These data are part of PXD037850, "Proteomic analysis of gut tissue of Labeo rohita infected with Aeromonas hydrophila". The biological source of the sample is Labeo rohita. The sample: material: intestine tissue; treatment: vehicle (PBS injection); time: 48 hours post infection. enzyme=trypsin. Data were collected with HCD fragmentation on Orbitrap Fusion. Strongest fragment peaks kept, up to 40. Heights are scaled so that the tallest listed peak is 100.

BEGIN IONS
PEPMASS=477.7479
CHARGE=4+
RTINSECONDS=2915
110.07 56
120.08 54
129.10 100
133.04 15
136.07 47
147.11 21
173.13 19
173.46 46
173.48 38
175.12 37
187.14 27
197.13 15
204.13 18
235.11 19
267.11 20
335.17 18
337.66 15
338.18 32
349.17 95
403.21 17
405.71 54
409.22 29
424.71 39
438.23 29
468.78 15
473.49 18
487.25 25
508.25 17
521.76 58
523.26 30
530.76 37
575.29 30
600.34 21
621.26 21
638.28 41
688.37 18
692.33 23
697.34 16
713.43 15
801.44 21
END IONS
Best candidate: KLKDEADFC(+57.02)IIHYAGK (0.90)
Error: +0.7 ppm
Backbone bonds with an ion: 5 of 15
Stretches of unproven order: K1-I10, Y13-A14
What each peak is: 110.07 -> immonium H, 120.08 -> immonium F, 129.10 -> y1-H2O, 133.04 -> immonium C(cam), 136.07 -> immonium Y, 147.11 -> y1, 204.13 -> y2, 438.23 -> y4, 473.49 -> precursor-NH3⁴⁺, 575.29 -> y5, 688.37 -> y6